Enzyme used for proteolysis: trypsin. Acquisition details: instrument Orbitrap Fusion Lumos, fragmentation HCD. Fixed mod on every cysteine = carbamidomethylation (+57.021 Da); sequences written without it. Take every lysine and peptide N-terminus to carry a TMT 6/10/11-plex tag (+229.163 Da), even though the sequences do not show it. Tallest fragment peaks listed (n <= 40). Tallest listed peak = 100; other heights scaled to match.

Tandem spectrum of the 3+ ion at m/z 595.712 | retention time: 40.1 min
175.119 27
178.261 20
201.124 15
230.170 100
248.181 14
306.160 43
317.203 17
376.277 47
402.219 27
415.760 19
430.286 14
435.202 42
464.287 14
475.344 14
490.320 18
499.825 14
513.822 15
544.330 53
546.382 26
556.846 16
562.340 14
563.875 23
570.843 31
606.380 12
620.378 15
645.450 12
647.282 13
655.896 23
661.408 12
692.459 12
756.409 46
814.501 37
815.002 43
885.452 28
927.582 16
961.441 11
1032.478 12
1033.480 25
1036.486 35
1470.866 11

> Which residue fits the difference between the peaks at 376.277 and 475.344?
The gap comes to 99.067. The residue that fits is valine (V), residue mass 99.068.

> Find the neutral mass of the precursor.
The m/z less the proton mass (1.00728), all multiplied by 3, is 1784.114 Da.

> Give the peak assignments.
y1 +K	376.277
y2 +V	475.344
y3 +A	546.382
y4 +V	645.450
y7 +GPQ	927.582
y9++ +VK	692.459
b2 +GD	402.219
b7++	570.843
b8++ +V	620.378
b9++ +A	655.896
tag ion	230.170

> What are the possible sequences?
GDVKGPQVAVK (confidence 99%)

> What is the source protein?
Neuroblast differentiation-associated protein AHNAK isoform X20 (Ahnak, A0A9J7GVT0), residues 529 to 539 (shared; other genes: 1).

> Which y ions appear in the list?
y1, y2, y3, y4, y7 and y9.

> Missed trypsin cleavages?
The chain stayed uncut after K4, which makes 1.